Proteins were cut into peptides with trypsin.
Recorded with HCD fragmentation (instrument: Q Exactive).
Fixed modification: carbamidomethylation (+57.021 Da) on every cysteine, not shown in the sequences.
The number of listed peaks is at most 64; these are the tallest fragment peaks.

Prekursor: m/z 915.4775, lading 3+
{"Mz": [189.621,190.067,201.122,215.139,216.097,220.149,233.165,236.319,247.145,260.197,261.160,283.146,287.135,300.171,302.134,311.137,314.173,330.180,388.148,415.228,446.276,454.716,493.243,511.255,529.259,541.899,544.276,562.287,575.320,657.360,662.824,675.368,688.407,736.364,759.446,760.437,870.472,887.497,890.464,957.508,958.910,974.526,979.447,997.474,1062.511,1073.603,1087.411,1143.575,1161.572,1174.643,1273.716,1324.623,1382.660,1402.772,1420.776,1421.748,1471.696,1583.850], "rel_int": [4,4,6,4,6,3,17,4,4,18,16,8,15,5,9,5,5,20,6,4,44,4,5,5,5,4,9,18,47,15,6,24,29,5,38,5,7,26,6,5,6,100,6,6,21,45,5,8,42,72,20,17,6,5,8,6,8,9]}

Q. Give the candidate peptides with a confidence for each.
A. {"FLTEALSQGDVYFVTVSQAIEWIK": "very strong"}

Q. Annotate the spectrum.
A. 974.526 -> y8; 1174.643 -> y10; 575.320 -> y4; 1073.603 -> y9; 446.276 -> y3; 1161.572 -> b11; 759.446 -> y6; 688.407 -> y5; 887.497 -> y7; 675.368 -> b6; 1062.511 -> b10; 1273.716 -> y11; 562.287 -> b5; 260.197 -> y2; 233.165 -> a2; 1324.623 -> b12; 261.160 -> b2; 287.135 -> int SQA; 657.360 -> b6-H2O; 544.276 -> b5-H2O; 302.134 -> int TEA; 1583.850 -> y13; 1143.575 -> b11-H2O; 283.146 -> int YF-CO; 1471.696 -> b13; 1420.776 -> y12; 870.472 -> y7-NH3; 201.122 -> int LS; 890.464 -> b8; 216.097 -> int SQ; 388.148 -> int SQGD; 311.137 -> int YF; 957.508 -> y8-NH3; 300.171 -> int WI; 1402.772 -> y12-H2O; 314.173 -> int EAL; 511.255 -> int YFVT; 247.145 -> int FV; 215.139 -> int LT

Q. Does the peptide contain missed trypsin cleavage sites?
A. No.

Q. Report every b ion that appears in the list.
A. b2, b5, b6, b8, b10, b11, b12 and b13.